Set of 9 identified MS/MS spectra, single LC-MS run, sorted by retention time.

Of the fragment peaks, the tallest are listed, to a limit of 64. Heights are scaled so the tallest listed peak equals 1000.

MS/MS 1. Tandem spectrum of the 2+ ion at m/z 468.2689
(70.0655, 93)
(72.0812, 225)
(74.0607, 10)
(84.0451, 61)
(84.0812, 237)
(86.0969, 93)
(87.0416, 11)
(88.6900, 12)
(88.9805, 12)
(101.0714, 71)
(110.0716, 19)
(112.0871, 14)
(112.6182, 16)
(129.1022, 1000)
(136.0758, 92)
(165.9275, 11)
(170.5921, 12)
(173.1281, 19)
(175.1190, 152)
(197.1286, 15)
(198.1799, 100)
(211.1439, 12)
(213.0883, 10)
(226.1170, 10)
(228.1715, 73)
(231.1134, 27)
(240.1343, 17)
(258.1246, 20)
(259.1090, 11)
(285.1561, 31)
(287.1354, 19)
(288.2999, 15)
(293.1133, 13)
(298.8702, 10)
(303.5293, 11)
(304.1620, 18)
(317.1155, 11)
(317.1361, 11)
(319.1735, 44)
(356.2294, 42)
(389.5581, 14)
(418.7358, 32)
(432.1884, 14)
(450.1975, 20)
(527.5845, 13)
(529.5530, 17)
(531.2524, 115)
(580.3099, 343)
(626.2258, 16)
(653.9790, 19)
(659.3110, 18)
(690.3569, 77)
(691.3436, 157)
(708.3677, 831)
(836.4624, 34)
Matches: {"VKQLYER": "99%"}
Precursor mass error: -0.4 ppm
Intensity explained: 59%
Matched peaks:
(70.0655, 93) <?>
(72.0812, 225) <imm. V>
(74.0607, 10) <?>
(84.0451, 61) <imm. E-H2O>
(84.0812, 237) <imm. K-NH3>
(86.0969, 93) <imm. L/I>
(87.0416, 11) <?>
(88.6900, 12) <?>
(88.9805, 12) <?>
(101.0714, 71) <imm. Q>
(110.0716, 19) <?>
(112.0871, 14) <imm. R-NH3>
(112.6182, 16) <?>
(129.1022, 1000) <?>
(136.0758, 92) <imm. Y>
(165.9275, 11) <?>
(170.5921, 12) <?>
(173.1281, 19) <?>
(175.1190, 152) <y1>
(197.1286, 15) <?>
(198.1799, 100) <?>
(211.1439, 12) <b2-NH3>
(213.0883, 10) <?>
(226.1170, 10) <?>
(228.1715, 73) <b2>
(231.1134, 27) <?>
(240.1343, 17) <?>
(258.1246, 20) <?>
(259.1090, 11) <?>
(285.1561, 31) <?>
(287.1354, 19) <y2-NH3>
(288.2999, 15) <?>
(293.1133, 13) <YE internal>
(298.8702, 10) <?>
(303.5293, 11) <?>
(304.1620, 18) <y2>
(317.1155, 11) <?>
(317.1361, 11) <?>
(319.1735, 44) <?>
(356.2294, 42) <b3>
(389.5581, 14) <?>
(418.7358, 32) <y6^2>
(432.1884, 14) <?>
(450.1975, 20) <y3-NH3>
(527.5845, 13) <?>
(529.5530, 17) <?>
(531.2524, 115) <?>
(580.3099, 343) <y4>
(626.2258, 16) <?>
(653.9790, 19) <?>
(659.3110, 18) <?>
(690.3569, 77) <y5-H2O>
(691.3436, 157) <y5-NH3>
(708.3677, 831) <y5>
(836.4624, 34) <y6>

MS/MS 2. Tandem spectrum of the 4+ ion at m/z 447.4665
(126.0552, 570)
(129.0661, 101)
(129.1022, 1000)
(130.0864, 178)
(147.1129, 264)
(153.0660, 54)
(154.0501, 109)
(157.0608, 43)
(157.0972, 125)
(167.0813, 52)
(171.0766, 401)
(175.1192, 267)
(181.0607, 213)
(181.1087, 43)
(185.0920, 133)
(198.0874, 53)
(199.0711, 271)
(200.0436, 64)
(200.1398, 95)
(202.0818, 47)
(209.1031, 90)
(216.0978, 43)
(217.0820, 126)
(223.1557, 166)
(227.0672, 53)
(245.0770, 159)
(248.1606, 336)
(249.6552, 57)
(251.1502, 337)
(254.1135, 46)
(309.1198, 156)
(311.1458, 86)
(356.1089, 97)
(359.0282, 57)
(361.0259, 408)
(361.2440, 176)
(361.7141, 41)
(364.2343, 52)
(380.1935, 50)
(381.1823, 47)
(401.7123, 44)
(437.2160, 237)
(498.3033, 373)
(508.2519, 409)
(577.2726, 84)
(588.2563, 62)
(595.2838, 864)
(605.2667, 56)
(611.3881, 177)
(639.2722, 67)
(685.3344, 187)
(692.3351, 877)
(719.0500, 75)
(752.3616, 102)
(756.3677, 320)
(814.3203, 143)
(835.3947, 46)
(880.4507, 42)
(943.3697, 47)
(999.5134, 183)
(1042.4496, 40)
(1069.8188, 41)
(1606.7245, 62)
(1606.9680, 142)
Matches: {"ESQDEAKGSDEIHITK": "90%"}
Precursor mass error: -0.7 ppm
Intensity explained: 28%
Protein: 14-3-3 epsilon 2 (Q95W36)
Matched peaks:
(126.0552, 570) <?>
(129.0661, 101) <?>
(129.1022, 1000) <y1-H2O>
(130.0864, 178) <y1-NH3>
(147.1129, 264) <y1>
(153.0660, 54) <?>
(154.0501, 109) <?>
(157.0608, 43) <?>
(157.0972, 125) <?>
(167.0813, 52) <?>
(171.0766, 401) <?>
(175.1192, 267) <?>
(181.0607, 213) <?>
(181.1087, 43) <?>
(185.0920, 133) <?>
(198.0874, 53) <?>
(199.0711, 271) <b2-H2O>
(200.0436, 64) <?>
(200.1398, 95) <?>
(202.0818, 47) <?>
(209.1031, 90) <?>
(216.0978, 43) <?>
(217.0820, 126) <b2>
(223.1557, 166) <?>
(227.0672, 53) <?>
(245.0770, 159) <?>
(248.1606, 336) <y2>
(249.6552, 57) <y4^2>
(251.1502, 337) <?>
(254.1135, 46) <?>
(309.1198, 156) <?>
(311.1458, 86) <?>
(356.1089, 97) <?>
(359.0282, 57) <?>
(361.0259, 408) <?>
(361.2440, 176) <y3>
(361.7141, 41) <y6-H2O^2>
(364.2343, 52) <?>
(380.1935, 50) <?>
(381.1823, 47) <?>
(401.7123, 44) <?>
(437.2160, 237) <?>
(498.3033, 373) <y4>
(508.2519, 409) <?>
(577.2726, 84) <?>
(588.2563, 62) <?>
(595.2838, 864) <?>
(605.2667, 56) <?>
(611.3881, 177) <y5>
(639.2722, 67) <?>
(685.3344, 187) <?>
(692.3351, 877) <?>
(719.0500, 75) <?>
(752.3616, 102) <?>
(756.3677, 320) <?>
(814.3203, 143) <?>
(835.3947, 46) <?>
(880.4507, 42) <?>
(943.3697, 47) <?>
(999.5134, 183) <y9>
(1042.4496, 40) <?>
(1069.8188, 41) <?>
(1606.7245, 62) <?>
(1606.9680, 142) <?>
Probably co-isolated: GGSPSAFDR (2+, m/z 447.21): y1 175.1192, b3 202.0818, y3 437.2160, y4 508.2519, y5 595.2838, y6 692.3351

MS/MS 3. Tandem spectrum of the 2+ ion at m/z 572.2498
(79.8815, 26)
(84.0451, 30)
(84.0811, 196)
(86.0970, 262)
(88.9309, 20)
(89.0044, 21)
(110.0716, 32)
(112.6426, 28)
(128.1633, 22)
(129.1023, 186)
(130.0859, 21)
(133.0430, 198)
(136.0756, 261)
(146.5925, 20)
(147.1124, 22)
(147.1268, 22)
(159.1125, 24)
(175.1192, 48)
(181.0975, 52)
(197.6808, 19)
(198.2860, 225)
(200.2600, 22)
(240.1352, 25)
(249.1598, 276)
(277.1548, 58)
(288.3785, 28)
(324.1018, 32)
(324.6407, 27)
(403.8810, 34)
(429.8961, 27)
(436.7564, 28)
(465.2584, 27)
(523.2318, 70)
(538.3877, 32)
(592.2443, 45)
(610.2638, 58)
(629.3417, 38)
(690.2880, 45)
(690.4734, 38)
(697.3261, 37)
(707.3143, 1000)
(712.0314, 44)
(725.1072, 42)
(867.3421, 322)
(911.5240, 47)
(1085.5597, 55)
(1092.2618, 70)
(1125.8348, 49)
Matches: {"IYC(cam)PSSTC(cam)R": "99%"}
Precursor mass error: +0.2 ppm
Intensity explained: 62%
Protein: RBR-type E3 ubiquitin transferase (A0A3Q0KLS3)
Matched peaks:
(79.8815, 26) <?>
(84.0451, 30) <?>
(84.0811, 196) <?>
(86.0970, 262) <imm. L/I>
(88.9309, 20) <?>
(89.0044, 21) <?>
(110.0716, 32) <?>
(112.6426, 28) <?>
(128.1633, 22) <?>
(129.1023, 186) <?>
(130.0859, 21) <?>
(133.0430, 198) <imm. C(cam)>
(136.0756, 261) <imm. Y>
(146.5925, 20) <?>
(147.1124, 22) <?>
(147.1268, 22) <?>
(159.1125, 24) <?>
(175.1192, 48) <y1>
(181.0975, 52) <?>
(197.6808, 19) <?>
(198.2860, 225) <?>
(200.2600, 22) <?>
(240.1352, 25) <?>
(249.1598, 276) <a2>
(277.1548, 58) <b2>
(288.3785, 28) <?>
(324.1018, 32) <YC(cam) internal>
(324.6407, 27) <?>
(403.8810, 34) <?>
(429.8961, 27) <?>
(436.7564, 28) <?>
(465.2584, 27) <?>
(523.2318, 70) <y4>
(538.3877, 32) <?>
(592.2443, 45) <y5-H2O>
(610.2638, 58) <y5>
(629.3417, 38) <?>
(690.2880, 45) <b6-H2O>
(690.4734, 38) <?>
(697.3261, 37) <?>
(707.3143, 1000) <y6>
(712.0314, 44) <?>
(725.1072, 42) <?>
(867.3421, 322) <y7>
(911.5240, 47) <?>
(1085.5597, 55) <?>
(1092.2618, 70) <?>
(1125.8348, 49) <?>

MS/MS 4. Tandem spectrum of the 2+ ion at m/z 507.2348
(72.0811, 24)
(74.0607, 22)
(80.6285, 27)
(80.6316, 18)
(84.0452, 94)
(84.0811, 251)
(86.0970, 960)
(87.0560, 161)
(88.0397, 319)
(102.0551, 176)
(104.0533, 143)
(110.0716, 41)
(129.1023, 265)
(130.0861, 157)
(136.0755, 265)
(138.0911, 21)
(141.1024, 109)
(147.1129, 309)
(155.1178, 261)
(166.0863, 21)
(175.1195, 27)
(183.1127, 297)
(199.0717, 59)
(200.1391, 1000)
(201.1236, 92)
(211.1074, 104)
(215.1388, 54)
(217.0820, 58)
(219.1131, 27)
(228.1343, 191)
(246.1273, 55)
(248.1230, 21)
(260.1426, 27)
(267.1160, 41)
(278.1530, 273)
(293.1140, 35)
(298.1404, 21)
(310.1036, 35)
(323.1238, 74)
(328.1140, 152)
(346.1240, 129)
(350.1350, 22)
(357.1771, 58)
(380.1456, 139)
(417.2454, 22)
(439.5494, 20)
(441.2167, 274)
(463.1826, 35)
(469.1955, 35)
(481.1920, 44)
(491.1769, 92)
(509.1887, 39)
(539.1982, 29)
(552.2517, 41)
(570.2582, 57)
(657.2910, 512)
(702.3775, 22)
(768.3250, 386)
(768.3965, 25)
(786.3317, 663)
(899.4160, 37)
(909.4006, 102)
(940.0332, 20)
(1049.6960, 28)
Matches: {"NLESEYMK": "99%"}
Precursor mass error: +1.5 ppm
Intensity explained: 77%
Protein: Erythrocyte membrane protein, putative (A0A5K4F7L8)
Matched peaks:
(72.0811, 24) <?>
(74.0607, 22) <?>
(80.6285, 27) <?>
(80.6316, 18) <?>
(84.0452, 94) <imm. E-H2O>
(84.0811, 251) <imm. K-NH3>
(86.0970, 960) <imm. L/I>
(87.0560, 161) <a1>
(88.0397, 319) <?>
(102.0551, 176) <imm. E>
(104.0533, 143) <imm. M>
(110.0716, 41) <?>
(129.1023, 265) <y1-H2O>
(130.0861, 157) <y1-NH3>
(136.0755, 265) <imm. Y>
(138.0911, 21) <?>
(141.1024, 109) <?>
(147.1129, 309) <y1>
(155.1178, 261) <?>
(166.0863, 21) <?>
(175.1195, 27) <?>
(183.1127, 297) <?>
(199.0717, 59) <ES-H2O internal>
(200.1391, 1000) <a2>
(201.1236, 92) <?>
(211.1074, 104) <b2-NH3>
(215.1388, 54) <?>
(217.0820, 58) <ES internal>
(219.1131, 27) <?>
(228.1343, 191) <b2>
(246.1273, 55) <?>
(248.1230, 21) <?>
(260.1426, 27) <y2-H2O>
(267.1160, 41) <?>
(278.1530, 273) <y2>
(293.1140, 35) <EY internal>
(298.1404, 21) <?>
(310.1036, 35) <?>
(323.1238, 74) <?>
(328.1140, 152) <ESE-H2O internal>
(346.1240, 129) <ESE internal>
(350.1350, 22) <?>
(357.1771, 58) <b3>
(380.1456, 139) <SEY internal>
(417.2454, 22) <?>
(439.5494, 20) <?>
(441.2167, 274) <y3>
(463.1826, 35) <?>
(469.1955, 35) <?>
(481.1920, 44) <?>
(491.1769, 92) <?>
(509.1887, 39) <ESEY internal>
(539.1982, 29) <?>
(552.2517, 41) <y4-H2O>
(570.2582, 57) <y4>
(657.2910, 512) <y5>
(702.3775, 22) <?>
(768.3250, 386) <y6-H2O>
(768.3965, 25) <?>
(786.3317, 663) <y6>
(899.4160, 37) <y7>
(909.4006, 102) <?>
(940.0332, 20) <?>
(1049.6960, 28) <?>

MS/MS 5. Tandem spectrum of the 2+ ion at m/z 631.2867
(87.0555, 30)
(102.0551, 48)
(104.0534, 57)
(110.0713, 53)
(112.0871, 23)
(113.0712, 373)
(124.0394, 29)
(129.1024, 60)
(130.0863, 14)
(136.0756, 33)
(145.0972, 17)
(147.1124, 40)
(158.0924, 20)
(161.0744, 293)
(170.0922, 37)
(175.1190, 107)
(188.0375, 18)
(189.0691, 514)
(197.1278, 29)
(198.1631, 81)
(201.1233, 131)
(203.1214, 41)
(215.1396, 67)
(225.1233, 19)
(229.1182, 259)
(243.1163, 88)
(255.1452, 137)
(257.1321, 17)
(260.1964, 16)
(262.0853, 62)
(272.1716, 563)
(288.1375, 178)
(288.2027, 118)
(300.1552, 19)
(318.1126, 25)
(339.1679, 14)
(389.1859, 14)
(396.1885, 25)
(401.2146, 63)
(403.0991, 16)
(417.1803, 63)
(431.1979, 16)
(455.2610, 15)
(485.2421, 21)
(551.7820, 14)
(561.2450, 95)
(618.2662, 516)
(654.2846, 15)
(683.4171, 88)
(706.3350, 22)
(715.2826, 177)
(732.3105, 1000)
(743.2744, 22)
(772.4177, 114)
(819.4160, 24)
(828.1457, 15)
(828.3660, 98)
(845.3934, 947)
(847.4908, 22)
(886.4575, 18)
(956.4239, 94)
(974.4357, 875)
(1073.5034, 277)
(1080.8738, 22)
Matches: {"GMVELNGC(cam)EPR": "99%"}
Precursor mass error: -0.2 ppm
Intensity explained: 79%
Protein: E1 ubiquitin-activating enzyme (A0A3Q0KRK3)
Matched peaks:
(87.0555, 30) <imm. N>
(102.0551, 48) <imm. E>
(104.0534, 57) <imm. M>
(110.0713, 53) <?>
(112.0871, 23) <imm. R-NH3>
(113.0712, 373) <?>
(124.0394, 29) <?>
(129.1024, 60) <?>
(130.0863, 14) <?>
(136.0756, 33) <?>
(145.0972, 17) <?>
(147.1124, 40) <?>
(158.0924, 20) <y1-NH3>
(161.0744, 293) <a2>
(170.0922, 37) <?>
(175.1190, 107) <y1>
(188.0375, 18) <?>
(189.0691, 514) <b2>
(197.1278, 29) <?>
(198.1631, 81) <?>
(201.1233, 131) <VE-CO internal>
(203.1214, 41) <?>
(215.1396, 67) <?>
(225.1233, 19) <?>
(229.1182, 259) <VE internal>
(243.1163, 88) <?>
(255.1452, 137) <y2-NH3>
(257.1321, 17) <?>
(260.1964, 16) <?>
(262.0853, 62) <?>
(272.1716, 563) <y2>
(288.1375, 178) <b3>
(288.2027, 118) <?>
(300.1552, 19) <?>
(318.1126, 25) <?>
(339.1679, 14) <?>
(389.1859, 14) <a4>
(396.1885, 25) <?>
(401.2146, 63) <y3>
(403.0991, 16) <?>
(417.1803, 63) <b4>
(431.1979, 16) <?>
(455.2610, 15) <?>
(485.2421, 21) <?>
(551.7820, 14) <?>
(561.2450, 95) <y4>
(618.2662, 516) <y5>
(654.2846, 15) <?>
(683.4171, 88) <?>
(706.3350, 22) <?>
(715.2826, 177) <y6-NH3>
(732.3105, 1000) <y6>
(743.2744, 22) <?>
(772.4177, 114) <?>
(819.4160, 24) <?>
(828.1457, 15) <?>
(828.3660, 98) <y7-NH3>
(845.3934, 947) <y7>
(847.4908, 22) <?>
(886.4575, 18) <?>
(956.4239, 94) <y8-H2O>
(974.4357, 875) <y8>
(1073.5034, 277) <y9>
(1080.8738, 22) <?>

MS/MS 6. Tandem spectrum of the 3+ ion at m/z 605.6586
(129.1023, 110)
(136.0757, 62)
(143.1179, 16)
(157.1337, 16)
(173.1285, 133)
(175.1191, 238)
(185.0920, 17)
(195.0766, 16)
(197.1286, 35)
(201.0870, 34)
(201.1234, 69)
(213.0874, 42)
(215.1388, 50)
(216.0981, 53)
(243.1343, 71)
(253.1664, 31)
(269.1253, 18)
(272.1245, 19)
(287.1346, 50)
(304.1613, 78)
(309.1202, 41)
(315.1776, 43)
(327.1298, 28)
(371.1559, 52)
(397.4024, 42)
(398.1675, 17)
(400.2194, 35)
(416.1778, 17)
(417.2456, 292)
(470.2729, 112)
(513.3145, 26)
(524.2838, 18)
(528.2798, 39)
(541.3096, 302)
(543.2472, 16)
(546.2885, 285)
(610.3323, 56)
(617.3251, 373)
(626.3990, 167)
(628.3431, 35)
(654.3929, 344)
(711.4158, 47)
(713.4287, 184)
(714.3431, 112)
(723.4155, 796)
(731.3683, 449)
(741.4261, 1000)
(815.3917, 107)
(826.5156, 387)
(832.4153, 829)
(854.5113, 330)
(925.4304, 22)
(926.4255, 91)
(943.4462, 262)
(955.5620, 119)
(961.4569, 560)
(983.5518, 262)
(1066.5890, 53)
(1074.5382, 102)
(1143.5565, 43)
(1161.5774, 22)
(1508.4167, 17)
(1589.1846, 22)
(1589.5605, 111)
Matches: {"LRAEALSIETNAELER": "99%"}
Precursor mass error: +0.3 ppm
Intensity explained: 90%
Matched peaks:
(129.1023, 110) <?>
(136.0757, 62) <?>
(143.1179, 16) <?>
(157.1337, 16) <?>
(173.1285, 133) <LS-CO internal>
(175.1191, 238) <y1>
(185.0920, 17) <?>
(195.0766, 16) <?>
(197.1286, 35) <?>
(201.0870, 34) <AE internal>
(201.1234, 69) <LS internal>
(213.0874, 42) <?>
(215.1388, 50) <IE-CO internal>
(216.0981, 53) <TN internal>
(243.1343, 71) <IE internal>
(253.1664, 31) <b2-NH3>
(269.1253, 18) <?>
(272.1245, 19) <AEA internal>
(287.1346, 50) <y2-NH3>
(304.1613, 78) <y2>
(309.1202, 41) <?>
(315.1776, 43) <?>
(327.1298, 28) <?>
(371.1559, 52) <?>
(397.4024, 42) <?>
(398.1675, 17) <?>
(400.2194, 35) <y3-NH3>
(416.1778, 17) <ETNA internal>
(417.2456, 292) <y3>
(470.2729, 112) <b4>
(513.3145, 26) <a5>
(524.2838, 18) <b5-NH3>
(528.2798, 39) <y4-H2O>
(541.3096, 302) <b5>
(543.2472, 16) <?>
(546.2885, 285) <y4>
(610.3323, 56) <?>
(617.3251, 373) <y5>
(626.3990, 167) <a6>
(628.3431, 35) <?>
(654.3929, 344) <b6>
(711.4158, 47) <?>
(713.4287, 184) <a7>
(714.3431, 112) <y6-NH3>
(723.4155, 796) <b7-H2O>
(731.3683, 449) <y6>
(741.4261, 1000) <b7>
(815.3917, 107) <y7-NH3>
(826.5156, 387) <a8>
(832.4153, 829) <y7>
(854.5113, 330) <b8>
(925.4304, 22) <?>
(926.4255, 91) <?>
(943.4462, 262) <y8-H2O>
(955.5620, 119) <a9>
(961.4569, 560) <y8>
(983.5518, 262) <b9>
(1066.5890, 53) <b10-H2O>
(1074.5382, 102) <y9>
(1143.5565, 43) <y10-H2O>
(1161.5774, 22) <y10>
(1508.4167, 17) <?>
(1589.1846, 22) <?>
(1589.5605, 111) <?>

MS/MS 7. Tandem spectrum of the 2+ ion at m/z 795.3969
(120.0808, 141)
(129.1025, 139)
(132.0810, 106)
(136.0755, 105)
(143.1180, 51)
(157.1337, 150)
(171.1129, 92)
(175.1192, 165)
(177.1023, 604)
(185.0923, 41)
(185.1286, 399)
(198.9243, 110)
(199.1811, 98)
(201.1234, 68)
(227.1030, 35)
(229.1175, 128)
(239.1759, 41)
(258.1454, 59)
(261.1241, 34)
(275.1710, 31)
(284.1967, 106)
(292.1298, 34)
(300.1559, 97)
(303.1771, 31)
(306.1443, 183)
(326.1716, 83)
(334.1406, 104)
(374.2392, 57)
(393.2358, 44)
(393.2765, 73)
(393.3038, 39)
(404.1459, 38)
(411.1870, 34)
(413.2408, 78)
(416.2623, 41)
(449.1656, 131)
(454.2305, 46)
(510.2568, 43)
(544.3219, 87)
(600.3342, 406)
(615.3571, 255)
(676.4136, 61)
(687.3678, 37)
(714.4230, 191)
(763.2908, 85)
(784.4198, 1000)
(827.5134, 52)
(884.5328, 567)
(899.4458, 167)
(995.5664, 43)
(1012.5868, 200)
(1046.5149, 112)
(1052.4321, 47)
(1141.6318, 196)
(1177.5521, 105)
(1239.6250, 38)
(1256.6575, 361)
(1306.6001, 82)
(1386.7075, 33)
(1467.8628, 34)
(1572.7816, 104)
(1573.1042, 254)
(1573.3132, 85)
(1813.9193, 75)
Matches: {"IAVEMFDPSPEVQK": "99%"}
Precursor mass error: -0.9 ppm
Intensity explained: 39%
Protein: Putative mitotic checkpoint protein bub3 (A0A3Q0KF79)
Matched peaks:
(120.0808, 141) <imm. F>
(129.1025, 139) <y1-H2O>
(132.0810, 106) <?>
(136.0755, 105) <?>
(143.1180, 51) <?>
(157.1337, 150) <a2>
(171.1129, 92) <?>
(175.1192, 165) <?>
(177.1023, 604) <?>
(185.0923, 41) <?>
(185.1286, 399) <b2>
(198.9243, 110) <?>
(199.1811, 98) <?>
(201.1234, 68) <?>
(227.1030, 35) <?>
(229.1175, 128) <?>
(239.1759, 41) <?>
(258.1454, 59) <y2-NH3>
(261.1241, 34) <?>
(275.1710, 31) <y2>
(284.1967, 106) <b3>
(292.1298, 34) <?>
(300.1559, 97) <AVE internal>
(303.1771, 31) <?>
(306.1443, 183) <?>
(326.1716, 83) <PEV internal>
(334.1406, 104) <?>
(374.2392, 57) <y3>
(393.2358, 44) <?>
(393.2765, 73) <?>
(393.3038, 39) <?>
(404.1459, 38) <?>
(411.1870, 34) <PSPE internal>
(413.2408, 78) <b4>
(416.2623, 41) <?>
(449.1656, 131) <?>
(454.2305, 46) <PEVQ internal>
(510.2568, 43) <PSPEV internal>
(544.3219, 87) <?>
(600.3342, 406) <y5>
(615.3571, 255) <?>
(676.4136, 61) <?>
(687.3678, 37) <y6>
(714.4230, 191) <?>
(763.2908, 85) <?>
(784.4198, 1000) <y7>
(827.5134, 52) <?>
(884.5328, 567) <?>
(899.4458, 167) <y8>
(995.5664, 43) <?>
(1012.5868, 200) <?>
(1046.5149, 112) <y9>
(1052.4321, 47) <?>
(1141.6318, 196) <?>
(1177.5521, 105) <y10>
(1239.6250, 38) <?>
(1256.6575, 361) <?>
(1306.6001, 82) <y11>
(1386.7075, 33) <?>
(1467.8628, 34) <?>
(1572.7816, 104) <?>
(1573.1042, 254) <?>
(1573.3132, 85) <?>
(1813.9193, 75) <?>

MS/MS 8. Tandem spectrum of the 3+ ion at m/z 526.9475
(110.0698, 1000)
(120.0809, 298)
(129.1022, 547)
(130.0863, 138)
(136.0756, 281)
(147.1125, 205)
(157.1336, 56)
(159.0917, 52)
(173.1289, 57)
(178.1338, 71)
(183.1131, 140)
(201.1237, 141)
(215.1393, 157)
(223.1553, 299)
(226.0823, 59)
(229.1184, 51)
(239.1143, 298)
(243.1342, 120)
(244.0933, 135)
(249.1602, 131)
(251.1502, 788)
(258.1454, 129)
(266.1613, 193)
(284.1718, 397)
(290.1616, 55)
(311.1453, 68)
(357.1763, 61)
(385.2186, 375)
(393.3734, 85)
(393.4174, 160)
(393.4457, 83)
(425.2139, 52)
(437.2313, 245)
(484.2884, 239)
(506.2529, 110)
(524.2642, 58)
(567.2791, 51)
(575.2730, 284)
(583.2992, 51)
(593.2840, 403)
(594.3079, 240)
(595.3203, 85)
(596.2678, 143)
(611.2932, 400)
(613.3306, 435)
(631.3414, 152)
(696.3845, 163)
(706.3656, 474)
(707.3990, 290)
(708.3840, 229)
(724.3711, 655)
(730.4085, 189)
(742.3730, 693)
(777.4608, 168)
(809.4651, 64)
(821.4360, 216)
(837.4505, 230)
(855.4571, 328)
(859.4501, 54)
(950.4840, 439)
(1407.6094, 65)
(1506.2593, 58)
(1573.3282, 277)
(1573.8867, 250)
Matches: {"HLWSSLLEEVTHK": "99%"}
Precursor mass error: +0.3 ppm
Intensity explained: 64%
Protein: Dynein light intermediate chain (A0A3Q0KLQ5)
Matched peaks:
(110.0698, 1000) <imm. H>
(120.0809, 298) <?>
(129.1022, 547) <y1-H2O>
(130.0863, 138) <y1-NH3>
(136.0756, 281) <?>
(147.1125, 205) <y1>
(157.1336, 56) <?>
(159.0917, 52) <imm. W>
(173.1289, 57) <SL-CO internal>
(178.1338, 71) <?>
(183.1131, 140) <SL-H2O internal>
(201.1237, 141) <SL internal>
(215.1393, 157) <LE-CO internal>
(223.1553, 299) <a2>
(226.0823, 59) <?>
(229.1184, 51) <EV internal>
(239.1143, 298) <TH internal>
(243.1342, 120) <LE internal>
(244.0933, 135) <?>
(249.1602, 131) <?>
(251.1502, 788) <b2>
(258.1454, 129) <?>
(266.1613, 193) <y2-H2O>
(284.1718, 397) <y2>
(290.1616, 55) <?>
(311.1453, 68) <?>
(357.1763, 61) <?>
(385.2186, 375) <y3>
(393.3734, 85) <?>
(393.4174, 160) <?>
(393.4457, 83) <?>
(425.2139, 52) <?>
(437.2313, 245) <b3>
(484.2884, 239) <y4>
(506.2529, 110) <b4-H2O>
(524.2642, 58) <b4>
(567.2791, 51) <?>
(575.2730, 284) <?>
(583.2992, 51) <a5>
(593.2840, 403) <b5-H2O>
(594.3079, 240) <?>
(595.3203, 85) <y5-H2O>
(596.2678, 143) <?>
(611.2932, 400) <b5>
(613.3306, 435) <y5>
(631.3414, 152) <?>
(696.3845, 163) <a6>
(706.3656, 474) <b6-H2O>
(707.3990, 290) <?>
(708.3840, 229) <?>
(724.3711, 655) <b6>
(730.4085, 189) <?>
(742.3730, 693) <y6>
(777.4608, 168) <?>
(809.4651, 64) <?>
(821.4360, 216) <?>
(837.4505, 230) <?>
(855.4571, 328) <y7>
(859.4501, 54) <?>
(950.4840, 439) <?>
(1407.6094, 65) <?>
(1506.2593, 58) <?>
(1573.3282, 277) <?>
(1573.8867, 250) <?>
Probably co-isolated: RHQTALNELALEVENLQK (4+, m/z 527.29): b5 594.3079, y5 631.3414, b6 707.3990, y6 730.4085, b7 821.4360, y7 859.4501, b8 950.4840

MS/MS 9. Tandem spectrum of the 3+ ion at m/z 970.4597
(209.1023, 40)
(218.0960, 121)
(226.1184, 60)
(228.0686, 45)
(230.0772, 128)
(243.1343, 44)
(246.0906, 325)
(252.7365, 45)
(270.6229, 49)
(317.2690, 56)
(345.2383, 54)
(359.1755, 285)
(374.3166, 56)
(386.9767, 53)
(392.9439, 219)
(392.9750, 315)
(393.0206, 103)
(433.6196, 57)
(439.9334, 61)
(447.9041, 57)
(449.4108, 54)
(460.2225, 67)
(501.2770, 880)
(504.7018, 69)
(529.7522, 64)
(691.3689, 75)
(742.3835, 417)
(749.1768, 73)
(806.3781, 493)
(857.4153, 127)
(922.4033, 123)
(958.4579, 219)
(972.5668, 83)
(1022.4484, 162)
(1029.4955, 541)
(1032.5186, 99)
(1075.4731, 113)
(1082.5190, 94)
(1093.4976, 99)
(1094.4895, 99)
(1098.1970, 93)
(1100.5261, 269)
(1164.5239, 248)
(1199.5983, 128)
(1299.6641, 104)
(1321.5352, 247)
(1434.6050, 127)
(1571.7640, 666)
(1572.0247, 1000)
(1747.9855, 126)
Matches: {"NMITGANQMEC(cam)AILVVAATDGTM(ox)PQTR": "90%"}
Precursor mass error: +0.7 ppm
Intensity explained: 53%
Protein: Elongation factor Tu (G4V780)
Matched peaks:
(209.1023, 40) <?>
(218.0960, 121) <a2>
(226.1184, 60) <?>
(228.0686, 45) <?>
(230.0772, 128) <?>
(243.1343, 44) <?>
(246.0906, 325) <b2>
(252.7365, 45) <?>
(270.6229, 49) <?>
(317.2690, 56) <?>
(345.2383, 54) <?>
(359.1755, 285) <b3>
(374.3166, 56) <?>
(386.9767, 53) <?>
(392.9439, 219) <?>
(392.9750, 315) <?>
(393.0206, 103) <?>
(433.6196, 57) <?>
(439.9334, 61) <?>
(447.9041, 57) <?>
(449.4108, 54) <?>
(460.2225, 67) <b4>
(501.2770, 880) <y4>
(504.7018, 69) <?>
(529.7522, 64) <?>
(691.3689, 75) <?>
(742.3835, 417) <y7-CH4SO>
(749.1768, 73) <?>
(806.3781, 493) <y7>
(857.4153, 127) <y8-CH4SO>
(922.4033, 123) <?>
(958.4579, 219) <y9-CH4SO>
(972.5668, 83) <?>
(1022.4484, 162) <y9>
(1029.4955, 541) <y10-CH4SO>
(1032.5186, 99) <?>
(1075.4731, 113) <y10-H2O>
(1082.5190, 94) <?>
(1093.4976, 99) <y10>
(1094.4895, 99) <?>
(1098.1970, 93) <?>
(1100.5261, 269) <y11-CH4SO>
(1164.5239, 248) <y11>
(1199.5983, 128) <y12-CH4SO>
(1299.6641, 104) <?>
(1321.5352, 247) <b12>
(1434.6050, 127) <b13>
(1571.7640, 666) <?>
(1572.0247, 1000) <?>
(1747.9855, 126) <?>

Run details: The material is from Schistosoma mansoni. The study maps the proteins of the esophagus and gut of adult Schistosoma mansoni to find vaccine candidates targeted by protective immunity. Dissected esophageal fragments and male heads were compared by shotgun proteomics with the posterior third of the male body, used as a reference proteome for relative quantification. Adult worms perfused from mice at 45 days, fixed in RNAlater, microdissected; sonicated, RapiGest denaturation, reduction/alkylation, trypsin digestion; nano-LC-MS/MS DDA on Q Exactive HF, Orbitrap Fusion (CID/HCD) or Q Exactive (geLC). Recorded for this sample: material: esophageal fragment; time: adult, 45 days after mouse infection. The protease here was trypsin.